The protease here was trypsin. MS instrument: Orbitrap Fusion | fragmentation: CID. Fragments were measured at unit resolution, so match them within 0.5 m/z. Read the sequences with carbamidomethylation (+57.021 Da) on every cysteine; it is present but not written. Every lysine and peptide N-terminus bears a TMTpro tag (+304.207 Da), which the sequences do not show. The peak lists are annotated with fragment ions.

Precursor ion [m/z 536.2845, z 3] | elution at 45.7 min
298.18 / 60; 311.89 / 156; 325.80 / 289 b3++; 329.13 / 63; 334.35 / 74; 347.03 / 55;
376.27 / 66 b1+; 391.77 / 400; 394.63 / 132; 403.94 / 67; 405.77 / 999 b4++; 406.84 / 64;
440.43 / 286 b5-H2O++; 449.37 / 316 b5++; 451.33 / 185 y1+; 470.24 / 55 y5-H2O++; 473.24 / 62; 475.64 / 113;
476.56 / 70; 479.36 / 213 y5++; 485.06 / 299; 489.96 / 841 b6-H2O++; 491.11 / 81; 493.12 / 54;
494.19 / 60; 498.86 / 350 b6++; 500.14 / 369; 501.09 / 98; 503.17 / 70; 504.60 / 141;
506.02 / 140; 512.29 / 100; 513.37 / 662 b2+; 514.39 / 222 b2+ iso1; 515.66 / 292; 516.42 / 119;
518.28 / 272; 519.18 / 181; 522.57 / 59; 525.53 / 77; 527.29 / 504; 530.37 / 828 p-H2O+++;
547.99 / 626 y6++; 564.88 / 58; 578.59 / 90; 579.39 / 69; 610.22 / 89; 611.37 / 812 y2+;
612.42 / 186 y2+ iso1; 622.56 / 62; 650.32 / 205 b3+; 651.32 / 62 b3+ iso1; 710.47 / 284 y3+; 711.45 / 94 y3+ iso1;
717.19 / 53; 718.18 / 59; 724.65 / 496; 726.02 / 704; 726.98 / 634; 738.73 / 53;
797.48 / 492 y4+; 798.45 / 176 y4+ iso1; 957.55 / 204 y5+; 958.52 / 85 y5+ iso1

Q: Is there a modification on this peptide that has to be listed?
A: Negative.

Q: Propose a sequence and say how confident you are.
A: AHHCSVCK
Certainty: 99%